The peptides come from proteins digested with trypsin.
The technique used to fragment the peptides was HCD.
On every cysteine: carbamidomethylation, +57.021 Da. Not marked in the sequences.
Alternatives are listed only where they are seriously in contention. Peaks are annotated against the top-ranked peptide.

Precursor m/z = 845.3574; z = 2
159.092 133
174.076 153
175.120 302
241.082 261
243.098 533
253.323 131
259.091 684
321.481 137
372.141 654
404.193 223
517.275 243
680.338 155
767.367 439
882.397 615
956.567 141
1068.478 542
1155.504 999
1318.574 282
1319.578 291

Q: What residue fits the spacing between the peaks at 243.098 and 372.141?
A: Difference 129.043, in line with glutamate (E) (residue mass 129.043).

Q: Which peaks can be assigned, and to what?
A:
y_1	175.120
y_3	404.193
y_4	517.275
y_5	680.338
y_6	767.367
y_7	882.397
y_8	1068.478
y_9	1155.504
y_10	1318.574
b_2	243.098
b_3	372.141
internal-EE-H2O	241.082
internal-EE	259.091
immonium W	159.092
y_10 isotope	1319.578

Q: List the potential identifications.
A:
* (+42.01)-AEEYSWDSYLNDR (99%)

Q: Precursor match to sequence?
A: Referenced to the computed m/z of 845.3550, the error is +2.8 ppm.